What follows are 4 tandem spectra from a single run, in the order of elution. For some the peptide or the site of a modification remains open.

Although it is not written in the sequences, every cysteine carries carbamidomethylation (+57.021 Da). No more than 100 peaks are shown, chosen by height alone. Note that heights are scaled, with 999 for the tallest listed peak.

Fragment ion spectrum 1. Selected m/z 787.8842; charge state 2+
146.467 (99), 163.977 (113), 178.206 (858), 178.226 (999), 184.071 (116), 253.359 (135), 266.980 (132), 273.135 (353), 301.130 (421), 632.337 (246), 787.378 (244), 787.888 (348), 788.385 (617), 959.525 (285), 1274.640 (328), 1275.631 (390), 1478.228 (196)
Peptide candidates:
* HYWEVEVGDK[+114.0429]AK | 80%
* HYWEVEVGDKAK[+114.0429] | 10%
Protein match: Zinc finger protein RFP (TRIM27, P14373)
Protein's organism: Homo sapiens
Ion assignments (first sequence): 632.337 [y5]; 959.525 [y8]; 1274.640 [y10]; 301.130 [b2]; 273.135 [a2]; 787.888 [p++]; 788.385 [p++ iso1]

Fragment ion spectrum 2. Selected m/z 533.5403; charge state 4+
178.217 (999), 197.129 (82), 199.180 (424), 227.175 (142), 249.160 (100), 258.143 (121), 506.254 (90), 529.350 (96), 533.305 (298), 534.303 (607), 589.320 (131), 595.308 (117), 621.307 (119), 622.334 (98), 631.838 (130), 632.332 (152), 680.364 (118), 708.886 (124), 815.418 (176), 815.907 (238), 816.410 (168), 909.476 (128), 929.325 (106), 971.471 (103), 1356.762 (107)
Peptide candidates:
* LLSGLQEKPDQK[+114.0429]DGIFTK | 40%
* LLSGLQEK[+114.0429]PDQKDGIFTK | 20%
* anything else | 40%
Ion assignments (first sequence): 680.364 [y6]; 909.476 [y15++]; 227.175 [b2]; 815.418 [y13-H2O++]; 815.907 [y13-NH3++]; 199.180 [a2]; 258.143 [int. LSG]; 816.410 [y13-NH3++ iso1]

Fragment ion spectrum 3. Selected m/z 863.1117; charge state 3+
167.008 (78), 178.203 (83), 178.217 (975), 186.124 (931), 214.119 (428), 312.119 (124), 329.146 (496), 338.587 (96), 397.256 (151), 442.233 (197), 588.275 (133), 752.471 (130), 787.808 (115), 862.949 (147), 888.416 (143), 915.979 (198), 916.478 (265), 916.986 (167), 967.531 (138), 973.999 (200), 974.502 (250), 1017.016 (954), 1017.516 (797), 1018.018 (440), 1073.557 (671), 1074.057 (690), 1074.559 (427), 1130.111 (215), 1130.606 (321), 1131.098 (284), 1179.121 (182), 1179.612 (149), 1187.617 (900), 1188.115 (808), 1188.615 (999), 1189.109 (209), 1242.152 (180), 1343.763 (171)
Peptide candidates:
* NVDLLSDMVQEHDEPILK[+114.0429]HLK | 90%
Protein match: Nucleosome assembly protein 1-like 1 (NAP1L1, P55209)
Protein's organism: Homo sapiens
Order not fixed by the main ion series: N1-V2, S6-D7, V9-E11, H12-I16, L17-K18, H19-K21
Ion assignments: 397.256 [y3]; 752.471 [y5]; 1343.763 [y10]; 915.979 [y14++]; 1017.016 [y16++]; 1073.557 [y17++]; 1130.111 [y18++]; 1187.617 [y19++]; 214.119 [b2]; 329.146 [b3]; 442.233 [b4]; 888.416 [b8]; 312.119 [b3-NH3]; 186.124 [a2]; 916.478 [y14++ iso1]; 916.986 [y14++ iso2]; 1017.516 [y16++ iso1]; 1018.018 [y16++ iso2]; 1074.057 [y17++ iso1]; 1074.559 [y17++ iso2]; 1130.606 [y18++ iso1]; 1188.115 [y19++ iso1]; 1188.615 [y19++ iso2]; 1189.109 [y19++ iso3]

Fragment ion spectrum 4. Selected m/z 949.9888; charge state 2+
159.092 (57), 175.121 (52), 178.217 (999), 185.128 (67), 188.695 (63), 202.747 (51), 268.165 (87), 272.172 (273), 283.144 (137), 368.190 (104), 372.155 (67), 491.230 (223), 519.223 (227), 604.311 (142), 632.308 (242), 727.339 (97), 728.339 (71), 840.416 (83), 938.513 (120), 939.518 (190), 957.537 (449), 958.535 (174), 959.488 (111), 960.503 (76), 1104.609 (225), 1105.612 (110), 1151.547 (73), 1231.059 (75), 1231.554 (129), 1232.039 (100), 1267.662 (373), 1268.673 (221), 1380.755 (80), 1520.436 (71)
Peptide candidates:
* [-17.0265]-QPYFIYFPQIK[+114.0429]TEK | 85%
* [-17.0265]-QPYFIYFPQIKTEK[+114.0429] | 5%
Protein match: Abasic site processing protein HMCES (HMCES, Q96FZ2)
Protein's organism: Homo sapiens
Order not fixed by the main ion series: Q1-Y3, P8-K14
Ion assignments (first sequence): 957.537 [y7]; 1104.609 [y8]; 1267.662 [y9]; 1380.755 [y10]; 372.155 [b3]; 519.223 [b4]; 632.308 [b5]; 939.518 [y7-H2O]; 491.230 [a4]; 604.311 [a5]; 958.535 [y7 iso1]; 1105.612 [y8 iso1]; 1268.673 [y9 iso1]

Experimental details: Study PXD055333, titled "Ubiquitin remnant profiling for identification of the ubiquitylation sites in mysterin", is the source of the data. Derived from Homo sapiens. Experimental condition: strain: HEK293T; material: cells; genotype: mysterin RING finger mutant (H4014N) overexpression; extract: K-ε-GG ubiquitin remnant peptide enrichment. The protease here was trypsin. Acquisition details: instrument Orbitrap Fusion Lumos, fragmentation HCD.